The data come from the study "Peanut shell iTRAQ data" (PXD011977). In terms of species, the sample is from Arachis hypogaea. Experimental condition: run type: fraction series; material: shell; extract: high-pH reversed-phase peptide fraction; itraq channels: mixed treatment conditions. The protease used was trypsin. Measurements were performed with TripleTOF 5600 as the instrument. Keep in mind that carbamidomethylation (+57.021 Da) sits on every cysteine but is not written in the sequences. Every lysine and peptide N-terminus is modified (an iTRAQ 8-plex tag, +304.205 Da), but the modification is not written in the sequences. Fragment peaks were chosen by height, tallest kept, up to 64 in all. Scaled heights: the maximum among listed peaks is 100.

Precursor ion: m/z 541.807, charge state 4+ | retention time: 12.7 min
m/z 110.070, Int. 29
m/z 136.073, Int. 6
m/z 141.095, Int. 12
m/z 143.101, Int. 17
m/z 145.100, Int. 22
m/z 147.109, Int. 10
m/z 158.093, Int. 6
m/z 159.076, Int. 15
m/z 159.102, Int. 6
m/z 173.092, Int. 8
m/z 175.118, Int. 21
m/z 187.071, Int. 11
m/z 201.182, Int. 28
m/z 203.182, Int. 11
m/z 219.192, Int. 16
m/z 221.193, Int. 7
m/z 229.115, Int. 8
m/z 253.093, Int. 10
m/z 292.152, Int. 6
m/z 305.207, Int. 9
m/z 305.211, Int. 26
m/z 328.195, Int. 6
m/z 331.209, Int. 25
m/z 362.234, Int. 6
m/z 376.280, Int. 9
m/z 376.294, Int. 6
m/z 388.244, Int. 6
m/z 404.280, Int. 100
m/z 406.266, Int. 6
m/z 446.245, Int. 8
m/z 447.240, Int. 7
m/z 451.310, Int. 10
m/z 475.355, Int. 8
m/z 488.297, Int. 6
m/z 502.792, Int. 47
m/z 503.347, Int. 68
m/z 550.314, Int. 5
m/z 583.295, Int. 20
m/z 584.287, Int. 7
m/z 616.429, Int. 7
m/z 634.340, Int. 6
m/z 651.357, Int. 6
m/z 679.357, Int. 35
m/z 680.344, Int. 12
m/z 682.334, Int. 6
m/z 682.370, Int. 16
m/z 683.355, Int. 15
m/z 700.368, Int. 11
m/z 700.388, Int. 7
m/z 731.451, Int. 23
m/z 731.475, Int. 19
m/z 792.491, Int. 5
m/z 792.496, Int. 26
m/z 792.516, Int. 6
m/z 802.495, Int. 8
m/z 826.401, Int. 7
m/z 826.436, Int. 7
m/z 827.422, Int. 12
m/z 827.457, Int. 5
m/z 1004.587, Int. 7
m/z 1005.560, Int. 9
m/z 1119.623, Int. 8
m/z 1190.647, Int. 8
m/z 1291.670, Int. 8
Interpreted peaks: 404.280 b1; 503.347 b2; 502.792 y6^2+; 305.211 cleaved tag; 792.496 y4; 731.451 b4; 175.118 y1; 376.280 a1; 1291.670 y9; 802.495 b5; 1119.623 y7; 1190.647 y8; 475.355 a2; 616.429 b3; 1004.587 y6; 388.244 y4-17^2+; 158.093 y1-17
Proposed peptide: VVIDAATADPDGQKR (99%)
Modifications: only the fixed ones
Share of listed intensity explained: 42%
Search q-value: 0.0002
Protein match: ATP citrate synthase (Ahy_A05g025243, A0A445D8E6)
Position in protein: 328-342